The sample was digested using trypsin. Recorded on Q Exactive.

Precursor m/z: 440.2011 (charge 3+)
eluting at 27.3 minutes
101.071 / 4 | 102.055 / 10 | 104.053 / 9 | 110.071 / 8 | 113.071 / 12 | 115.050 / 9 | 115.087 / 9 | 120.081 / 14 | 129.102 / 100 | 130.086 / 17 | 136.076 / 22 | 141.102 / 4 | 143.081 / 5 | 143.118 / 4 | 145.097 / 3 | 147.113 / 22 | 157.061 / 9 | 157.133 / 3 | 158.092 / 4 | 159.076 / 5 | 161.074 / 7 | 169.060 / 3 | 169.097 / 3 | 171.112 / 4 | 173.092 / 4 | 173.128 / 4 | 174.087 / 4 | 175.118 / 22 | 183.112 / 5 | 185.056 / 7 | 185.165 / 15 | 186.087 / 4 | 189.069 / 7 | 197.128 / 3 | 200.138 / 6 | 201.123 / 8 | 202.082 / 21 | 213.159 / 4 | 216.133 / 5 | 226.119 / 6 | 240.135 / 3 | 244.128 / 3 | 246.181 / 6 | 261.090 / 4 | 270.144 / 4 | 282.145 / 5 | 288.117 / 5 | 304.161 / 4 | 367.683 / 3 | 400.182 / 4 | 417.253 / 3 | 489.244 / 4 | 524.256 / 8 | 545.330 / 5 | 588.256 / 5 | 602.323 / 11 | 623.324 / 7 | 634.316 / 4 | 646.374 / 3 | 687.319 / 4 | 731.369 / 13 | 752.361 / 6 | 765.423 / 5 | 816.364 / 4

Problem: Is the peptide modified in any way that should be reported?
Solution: Yes. To report: oxidation on M8.

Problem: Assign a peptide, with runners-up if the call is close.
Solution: SNLGMEVM(ox)HER
Conf.: 0.99

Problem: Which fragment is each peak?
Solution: 102.06 = immonium E; 104.05 = immonium M; 110.07 = immonium H; 158.09 = y1-NH3; 174.09 = a2; 175.12 = y1; 185.06 = b2-NH3; 202.08 = b2; 304.16 = y2; 524.26 = y4-CH4SO; 588.26 = y4; 623.32 = y5-CH4SO; 687.32 = y5; 816.36 = y6